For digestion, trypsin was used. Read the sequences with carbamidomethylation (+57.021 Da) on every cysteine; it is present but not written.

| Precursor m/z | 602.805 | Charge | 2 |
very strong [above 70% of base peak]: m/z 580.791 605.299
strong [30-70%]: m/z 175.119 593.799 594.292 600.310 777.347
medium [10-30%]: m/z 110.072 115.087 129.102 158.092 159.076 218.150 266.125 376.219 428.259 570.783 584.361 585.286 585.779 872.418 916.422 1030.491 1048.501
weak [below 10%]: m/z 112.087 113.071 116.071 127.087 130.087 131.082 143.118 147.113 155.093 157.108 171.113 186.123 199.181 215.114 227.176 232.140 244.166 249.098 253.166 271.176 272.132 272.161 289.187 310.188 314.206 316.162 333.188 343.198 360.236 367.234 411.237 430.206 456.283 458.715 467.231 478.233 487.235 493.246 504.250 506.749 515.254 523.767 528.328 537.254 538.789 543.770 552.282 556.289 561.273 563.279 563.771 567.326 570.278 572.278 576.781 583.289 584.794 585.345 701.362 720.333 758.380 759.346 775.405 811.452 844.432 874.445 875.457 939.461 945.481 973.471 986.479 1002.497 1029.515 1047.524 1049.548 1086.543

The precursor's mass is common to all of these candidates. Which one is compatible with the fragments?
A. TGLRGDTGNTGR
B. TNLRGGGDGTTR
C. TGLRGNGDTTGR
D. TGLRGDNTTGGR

Answer: A
b and y ion matches: 20 for A, 4 for B, 15 for C and 15 for D.

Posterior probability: 0.99
Peak labels: imm(R-NH3) = 112.087 | a2+ = 131.082 | int. GL-CO = 143.118 | y1-H2O+ = 157.108 | y1-NH3+ = 158.092 | b2+ = 159.076 | int. GL = 171.113 | y1+ = 175.119 | y2-NH3+ = 215.114 | y2+ = 232.140 | a3+ = 244.166 | b3+ = 272.161 | y3-NH3+ = 316.162 | y3+ = 333.188 | b4-NH3+ = 411.237 | b4+ = 428.259 | y4-NH3+ = 430.206 | y9-NH3++ = 458.715 | y9++ = 467.231 | b10-H2O++ = 478.233 | b10++ = 487.235 | y5+ = 504.250 | b11-H2O++ = 506.749 | y10-NH3++ = 515.254 | y10++ = 523.767 | y11-NH3++ = 543.770 | y11++ = 552.282 | b6-NH3+ = 583.289 | p-H2O++ = 593.799 | p-NH3++ = 594.292 | b6+ = 600.310 | y6+ = 605.299 | b7+ = 701.362 | y7+ = 720.333 | b8+ = 758.380 | y8-H2O+ = 759.346 | y8+ = 777.347 | a9+ = 844.432 | b9+ = 872.418 | y9-NH3+ = 916.422 | a10+ = 945.481 | b10+ = 973.471 | a11+ = 1002.497 | y10-NH3+ = 1029.515 | b11+ = 1030.491